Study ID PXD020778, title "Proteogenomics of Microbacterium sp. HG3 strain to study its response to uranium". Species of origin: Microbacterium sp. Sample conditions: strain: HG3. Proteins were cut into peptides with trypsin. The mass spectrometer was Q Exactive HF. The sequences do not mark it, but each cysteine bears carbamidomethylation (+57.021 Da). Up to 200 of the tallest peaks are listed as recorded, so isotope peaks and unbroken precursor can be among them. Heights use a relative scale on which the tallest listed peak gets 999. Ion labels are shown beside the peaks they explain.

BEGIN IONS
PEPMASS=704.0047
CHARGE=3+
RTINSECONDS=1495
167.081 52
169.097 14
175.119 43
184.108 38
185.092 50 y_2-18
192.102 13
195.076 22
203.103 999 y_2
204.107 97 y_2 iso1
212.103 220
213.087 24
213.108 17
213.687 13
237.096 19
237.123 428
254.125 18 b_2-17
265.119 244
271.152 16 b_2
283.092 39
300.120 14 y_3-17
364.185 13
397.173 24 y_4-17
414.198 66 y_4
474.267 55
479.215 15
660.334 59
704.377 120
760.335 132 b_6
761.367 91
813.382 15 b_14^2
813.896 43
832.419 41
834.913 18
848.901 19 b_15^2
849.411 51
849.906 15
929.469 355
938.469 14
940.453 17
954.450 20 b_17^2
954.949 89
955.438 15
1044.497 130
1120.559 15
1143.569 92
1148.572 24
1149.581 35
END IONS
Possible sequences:
1) NRYNPDSGPRPIEEAPNPS - fairly high
Mods: none
Elemental formula: C89H136N28O32
Error: +2.2 ppm
Share of listed intensity explained: 37%
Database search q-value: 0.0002
Observed mass: 2108.992 Da
Residues whose order the peaks leave open: N1-R2, Y3-D6, S7-E14, P16-N17, P18-S19
Apparently also in the isolation window: TYVDPATGEPTTR, charge 2, m/z 704.34; its peaks: y_1 175.119, b_2 265.119, b_3 364.185, y_4 474.267, b_4 479.215, y_6 660.334, y_8 832.419, y_9 929.469, y_10 1044.497